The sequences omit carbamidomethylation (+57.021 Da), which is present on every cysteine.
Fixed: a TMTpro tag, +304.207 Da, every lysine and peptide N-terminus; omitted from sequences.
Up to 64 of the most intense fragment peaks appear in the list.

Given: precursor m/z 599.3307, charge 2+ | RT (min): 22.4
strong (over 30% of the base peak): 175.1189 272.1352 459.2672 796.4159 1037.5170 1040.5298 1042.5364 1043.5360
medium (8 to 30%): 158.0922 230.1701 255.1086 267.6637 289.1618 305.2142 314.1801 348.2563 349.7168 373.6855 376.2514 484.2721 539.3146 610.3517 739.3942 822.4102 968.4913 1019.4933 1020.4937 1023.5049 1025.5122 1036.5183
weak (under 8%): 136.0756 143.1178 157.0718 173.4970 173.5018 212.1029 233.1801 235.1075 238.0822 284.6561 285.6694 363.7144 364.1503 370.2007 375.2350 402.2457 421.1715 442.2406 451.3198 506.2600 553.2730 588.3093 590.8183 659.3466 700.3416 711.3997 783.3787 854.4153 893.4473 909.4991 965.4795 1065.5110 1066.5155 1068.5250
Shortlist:
- AYAEGINR (confidence 0.99)
PTMs: only the fixed ones; Chemical formula: C46[13C]7H85N13[15N]2O16; Calculated monoisotopic mass: 1196.6474 Da; Bond coverage: 7 of 7; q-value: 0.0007; Measured neutral mass: 1196.647 Da; Residues the ladder does not order: none
Ion assignments: 175.1189: y1+, 289.1618: y2+, 402.2457: y3+, 459.2672: y4+, 588.3093: y5+, 659.3466: y6+, 822.4102: y7+, 376.2514: b1+, 539.3146: b2+, 610.3517: b3+, 739.3942: b4+, 796.4159: b5+, 909.4991: b6+, 158.0922: y1-NH3+, 272.1352: y2-NH3+, 442.2406: y4-NH3+, 348.2563: a1+, 711.3997: a4+, 590.8183: p-NH3++, 364.1503: internal-YAE, 421.1715: internal-YAEG, 136.0756: immonium Y, 305.2142: whole tag

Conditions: Organism of origin: Rattus norvegicus. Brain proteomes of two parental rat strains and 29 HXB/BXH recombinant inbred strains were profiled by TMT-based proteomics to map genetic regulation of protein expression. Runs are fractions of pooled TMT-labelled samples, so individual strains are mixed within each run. Experimental condition: material: whole brain. The proteins had been digested by trypsin. Instrument: Orbitrap Fusion (fragmentation by HCD).